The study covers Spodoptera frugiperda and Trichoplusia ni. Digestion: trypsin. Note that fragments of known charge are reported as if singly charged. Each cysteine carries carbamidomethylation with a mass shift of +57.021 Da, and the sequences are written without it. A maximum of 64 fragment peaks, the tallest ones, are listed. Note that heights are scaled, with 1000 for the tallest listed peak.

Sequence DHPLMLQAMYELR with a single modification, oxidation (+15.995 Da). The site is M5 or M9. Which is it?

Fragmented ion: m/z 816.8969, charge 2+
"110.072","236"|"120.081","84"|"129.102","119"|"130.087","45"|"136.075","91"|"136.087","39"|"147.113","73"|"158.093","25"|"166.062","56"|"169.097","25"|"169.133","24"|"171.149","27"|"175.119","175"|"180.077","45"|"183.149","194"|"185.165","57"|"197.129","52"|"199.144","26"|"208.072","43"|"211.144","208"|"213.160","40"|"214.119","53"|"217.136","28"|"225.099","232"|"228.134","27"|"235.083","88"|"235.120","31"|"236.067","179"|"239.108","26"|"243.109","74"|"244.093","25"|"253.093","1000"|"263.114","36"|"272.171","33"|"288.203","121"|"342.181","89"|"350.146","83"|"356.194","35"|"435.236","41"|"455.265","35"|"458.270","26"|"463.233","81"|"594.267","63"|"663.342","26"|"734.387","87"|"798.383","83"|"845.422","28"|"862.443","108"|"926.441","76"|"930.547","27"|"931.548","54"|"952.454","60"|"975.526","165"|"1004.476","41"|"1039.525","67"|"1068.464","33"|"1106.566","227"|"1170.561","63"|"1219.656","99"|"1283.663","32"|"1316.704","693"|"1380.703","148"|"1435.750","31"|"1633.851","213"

Result: site M9, DHPLMLQAM[Oxidation]YELR. Modification at M9 explains y6 at 798.383, y7 at 926.441 and y8 at 1039.525; modification at M5 does not.

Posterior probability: 99%
Annotation: b2 at 253.09; y11-CH4SO at 1316.70; immonium H at 110.07; a2 at 225.10; y9-CH4SO at 1106.57; PL internal at 211.14; PL-CO internal at 183.15; y1 at 175.12; y8-CH4SO at 975.53; y11 at 1380.70; y2 at 288.20; y7-CH4SO at 862.44; y10-CH4SO at 1219.66; immonium Y at 136.08; b2-H2O at 235.08; y6-CH4SO at 734.39; y6 at 798.38; b3 at 350.15; b4 at 463.23; y7 at 926.44; y8 at 1039.53; y9 at 1170.56; b5 at 594.27; a4 at 435.24; HP internal at 235.12; y5-CH4SO at 663.34; y1-NH3 at 158.09